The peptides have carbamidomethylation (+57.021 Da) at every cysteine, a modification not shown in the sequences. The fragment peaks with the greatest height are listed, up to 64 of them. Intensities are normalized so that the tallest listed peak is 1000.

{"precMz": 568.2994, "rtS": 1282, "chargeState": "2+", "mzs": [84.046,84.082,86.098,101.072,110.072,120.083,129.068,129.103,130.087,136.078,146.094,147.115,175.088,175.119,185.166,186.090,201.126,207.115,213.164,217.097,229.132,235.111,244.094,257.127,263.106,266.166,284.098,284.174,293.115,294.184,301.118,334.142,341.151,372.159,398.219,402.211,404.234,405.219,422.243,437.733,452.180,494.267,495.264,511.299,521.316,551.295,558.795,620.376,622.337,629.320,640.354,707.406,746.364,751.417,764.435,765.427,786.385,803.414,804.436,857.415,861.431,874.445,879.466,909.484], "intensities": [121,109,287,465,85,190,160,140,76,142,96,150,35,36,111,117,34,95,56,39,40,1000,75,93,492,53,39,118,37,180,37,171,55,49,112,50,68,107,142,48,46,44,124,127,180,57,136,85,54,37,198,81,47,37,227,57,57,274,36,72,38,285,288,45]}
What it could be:
* AGQDGSVVQFK (99%)
Mods: none | Chemical formula: C49H78N14O17 | Error: +15.2 ppm | Matched intensity: 39% | Bond coverage: 9 of 10 | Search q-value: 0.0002 | Specificity: one end was not made by the enzyme | Stretches of unproven order: A1-G2
Fragment matches: 84.046 Q-NH3 immonium, 84.082 K-NH3 immonium, 101.072 a2, 120.083 F immonium, 129.068 b2, 129.103 y1-H2O, 130.087 y1-NH3, 147.115 y1, 229.132 a3, 257.127 b3, 294.184 y2, 301.118 int. GQD, 372.159 b4, 404.234 y3-H2O, 405.219 y3-NH3, 422.243 y3, 495.264 y9-H2O++, 521.316 y4, 620.376 y5, 707.406 y6, 764.435 y7, 861.431 y8-H2O, 879.466 y8

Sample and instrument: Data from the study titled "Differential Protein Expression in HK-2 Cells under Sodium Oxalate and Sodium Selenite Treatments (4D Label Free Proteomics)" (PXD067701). The origin of the sample is Homo sapiens. The sample: strain: HK-2; material: cells; treatment: sodium oxalate. The digesting enzyme was trypsin. Fragmentation was carried out by HCD, with Q Exactive as the instrument.